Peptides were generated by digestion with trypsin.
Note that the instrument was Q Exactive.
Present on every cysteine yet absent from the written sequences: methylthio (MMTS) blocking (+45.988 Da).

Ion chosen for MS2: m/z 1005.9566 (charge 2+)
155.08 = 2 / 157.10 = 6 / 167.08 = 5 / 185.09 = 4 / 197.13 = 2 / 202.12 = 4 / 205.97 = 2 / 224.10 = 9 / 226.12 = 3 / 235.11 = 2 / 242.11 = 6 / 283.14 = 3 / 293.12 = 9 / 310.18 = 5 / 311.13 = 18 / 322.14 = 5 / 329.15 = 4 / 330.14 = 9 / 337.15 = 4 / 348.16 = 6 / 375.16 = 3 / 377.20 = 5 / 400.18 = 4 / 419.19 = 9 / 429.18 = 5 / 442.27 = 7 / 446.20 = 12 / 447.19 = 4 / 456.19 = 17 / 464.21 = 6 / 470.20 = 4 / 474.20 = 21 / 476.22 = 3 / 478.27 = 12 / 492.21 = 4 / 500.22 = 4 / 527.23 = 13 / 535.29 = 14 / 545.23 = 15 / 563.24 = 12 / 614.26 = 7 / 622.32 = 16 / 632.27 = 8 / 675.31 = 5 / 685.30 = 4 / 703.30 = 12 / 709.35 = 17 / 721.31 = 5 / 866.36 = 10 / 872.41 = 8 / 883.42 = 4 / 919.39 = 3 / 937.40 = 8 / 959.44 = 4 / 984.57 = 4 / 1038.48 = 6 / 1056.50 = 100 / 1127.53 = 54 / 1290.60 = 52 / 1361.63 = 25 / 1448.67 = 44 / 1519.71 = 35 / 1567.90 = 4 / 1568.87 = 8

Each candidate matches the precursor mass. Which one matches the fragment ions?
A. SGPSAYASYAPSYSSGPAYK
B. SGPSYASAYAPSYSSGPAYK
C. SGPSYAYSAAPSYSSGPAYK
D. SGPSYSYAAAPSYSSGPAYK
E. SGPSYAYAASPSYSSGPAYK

B, which is SGPSYASAYAPSYSSGPAYK. For the b and y ions, the match counts are 16 for A, 18 for B, 15 for C, 13 for D and 14 for E.

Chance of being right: 98%
Annotation: internal GP = 155.08, internal PS-CO = 157.10, internal PS-H2O = 167.08, internal PS = 185.09, b3-H2O = 224.10, internal GPA = 226.12, internal YA = 235.11, b3 = 242.11, y2 = 310.18, b4-H2O = 311.13, internal SYA = 322.14, b4 = 329.15, internal PSY-H2O = 330.14, internal PSY = 348.16, internal PSYA = 419.19, a5 = 464.21, b5-H2O = 474.20, y4 = 478.27, b5 = 492.21, y5 = 535.29, b6-H2O = 545.23, b6 = 563.24, y6 = 622.32, b7-H2O = 632.27, b8-H2O = 703.30, y7 = 709.35, b8 = 721.31, b9-H2O = 866.36, y8 = 872.41, b10-H2O = 937.40, y9 = 959.44, y10-H2O = 1038.48, y10 = 1056.50, y11 = 1127.53, y12 = 1290.60, y13 = 1361.63, y14 = 1448.67, y15 = 1519.71